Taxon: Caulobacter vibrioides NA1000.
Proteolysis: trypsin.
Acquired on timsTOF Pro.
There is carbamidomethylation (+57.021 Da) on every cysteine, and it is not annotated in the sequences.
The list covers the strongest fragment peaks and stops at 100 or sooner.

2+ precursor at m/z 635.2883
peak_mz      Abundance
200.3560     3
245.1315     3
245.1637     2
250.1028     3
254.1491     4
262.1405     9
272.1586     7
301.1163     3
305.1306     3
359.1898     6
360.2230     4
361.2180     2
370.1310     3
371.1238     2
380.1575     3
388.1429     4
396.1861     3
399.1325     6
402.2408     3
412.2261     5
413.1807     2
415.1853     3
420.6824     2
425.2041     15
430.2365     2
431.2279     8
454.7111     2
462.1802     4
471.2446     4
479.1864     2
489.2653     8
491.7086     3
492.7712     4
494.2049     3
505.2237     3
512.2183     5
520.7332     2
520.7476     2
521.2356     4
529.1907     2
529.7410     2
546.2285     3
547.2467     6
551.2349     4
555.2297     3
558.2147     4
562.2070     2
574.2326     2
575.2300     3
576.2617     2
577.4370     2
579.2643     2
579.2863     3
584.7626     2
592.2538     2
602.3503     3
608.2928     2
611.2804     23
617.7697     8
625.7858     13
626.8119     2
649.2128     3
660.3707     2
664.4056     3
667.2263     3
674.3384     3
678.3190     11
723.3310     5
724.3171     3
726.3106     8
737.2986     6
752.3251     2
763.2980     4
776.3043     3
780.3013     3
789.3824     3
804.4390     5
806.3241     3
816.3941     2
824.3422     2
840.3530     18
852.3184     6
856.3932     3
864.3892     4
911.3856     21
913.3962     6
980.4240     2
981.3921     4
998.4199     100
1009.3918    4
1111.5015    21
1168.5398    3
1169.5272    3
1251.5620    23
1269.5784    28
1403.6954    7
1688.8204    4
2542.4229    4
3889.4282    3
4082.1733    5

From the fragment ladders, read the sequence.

With a charge of 2+, the precursor at m/z 635.2883 amounts to 1268.562 Da as a neutral molecule.

The y series goes from the C-terminus, and its starting value is water plus a proton (19.018):
y2 262.1405: +243.1227 = a gap (could be D + K, or R + S, in either order)
y3 425.2041: +163.0636 = Y
y4 611.2804: +186.0763 = W
y5 726.3106: +115.0302 = D
y6 840.3530: +114.0424 = N
y7 911.3856: +71.0326 = A
y8 998.4199: +87.0343 = S
y9 1111.5015: +113.0816 = L/I
y10 1168.5398: +57.0383 = G
Final y -> MH+: 101.03 = T

Reading from the N-terminal end, the b series starts at a proton (1.007):
b? 272.1586: +271.1513 = a gap, not read here
b? 359.1898: +87.0312 = S
b? 430.2365: +71.0467 = A

Partial sequence: TGLSANDWY<gap 243.1227>. Leu and Ile weigh the same, so both are written L.

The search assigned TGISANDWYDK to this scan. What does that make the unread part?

DK accounts for the 243.1227 gap (calc. 243.122).
Peptide mass: 1268.567 Da (calculated).

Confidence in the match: 0.99
What each peak is:
| m/z | ion |
|---|---|
| 254.1491 | b3-H2O |
| 262.1405 | y2 |
| 272.1586 | b3 |
| 301.1163 | int. AND |
| 359.1898 | b4 |
| 388.1429 | int. SAND |
| 412.2261 | b5-H2O |
| 420.6824 | y6^2 |
| 425.2041 | y3 |
| 430.2365 | b5 |
| 547.2467 | y9-H2O^2 |
| 576.2617 | y10-NH3^2 |
| 584.7626 | y10^2 |
| 611.2804 | y4 |
| 726.3106 | y5 |
| 840.3530 | y6 |
| 911.3856 | y7 |
| 980.4240 | y8-H2O |
| 981.3921 | y8-NH3 |
| 998.4199 | y8 |
| 1111.5015 | y9 |
| 1168.5398 | y10 |
| 1269.5784 | parent |